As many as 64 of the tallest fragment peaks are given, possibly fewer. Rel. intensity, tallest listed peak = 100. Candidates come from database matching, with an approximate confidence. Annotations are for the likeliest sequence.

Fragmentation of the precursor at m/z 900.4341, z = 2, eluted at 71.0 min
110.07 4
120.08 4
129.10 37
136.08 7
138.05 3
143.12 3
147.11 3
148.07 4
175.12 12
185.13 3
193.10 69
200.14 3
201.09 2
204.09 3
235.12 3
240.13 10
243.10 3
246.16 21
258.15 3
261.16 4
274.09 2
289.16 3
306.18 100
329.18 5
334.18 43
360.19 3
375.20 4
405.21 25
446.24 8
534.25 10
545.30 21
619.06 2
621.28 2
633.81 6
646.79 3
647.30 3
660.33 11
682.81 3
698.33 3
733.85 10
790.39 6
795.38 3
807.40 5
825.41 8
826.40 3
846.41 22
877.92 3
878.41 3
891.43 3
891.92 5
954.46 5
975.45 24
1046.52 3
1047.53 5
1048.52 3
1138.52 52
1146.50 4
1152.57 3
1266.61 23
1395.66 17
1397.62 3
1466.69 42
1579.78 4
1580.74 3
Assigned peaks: 175.12: y1+ +R | 246.16: y2+ +A | 375.20: y3+ +E | 446.24: y4+ +A | 545.30: y5+ +V | 660.33: y6+ +D | 846.41: y7+ +W | 975.45: y8+ +E | 1138.52: y9+ +Y | 1266.61: y10+ +K | 633.81: y10++ | 1395.66: y11+ +E | 698.33: y11++ | 1466.69: y12+ +A | 733.85: y12++ | 1579.78: y13+ +L | 790.39: y13++ | 334.18: b2+ +(cam)-YL | 405.21: b3+ +A | 534.25: b4+ +E | 825.41: b6+ +KY | 954.46: b7+ +E | 807.40: b6-H2O+ | 193.10: a1+ | 306.18: a2+ | 891.43: precursor-H2O++ | 891.92: precursor-NH3++ | 185.13: int(LA) | 201.09: int(AE) | 240.13: int(EK-H2O) | 258.15: int(EK) | 329.18: int(AEK) | 136.08: immonium Y
Possible sequences:
1) (cam)-YLAEKYEWDVAEAR | 85%
2) something unlisted | 15%
PTMs: carbamidomethylation on the N-terminus
Mass error: +0.6 ppm
Share of listed intensity explained: 82%
Backbone bonds with an ion: 13 of 13
Protein: Elongation factor 2 (EEF2, P13639)
Taxon: Homo sapiens

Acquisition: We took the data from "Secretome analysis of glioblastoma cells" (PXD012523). Taxonomy: Homo sapiens. Sample details: strain: LN308 glioblastoma cell line; material: conditioned medium (secretome); medium: serum-free DMEM; extract: ethanol-precipitated proteins, tryptic digest. Proteolysis: trypsin. Run on Q Exactive, fragmented with HCD.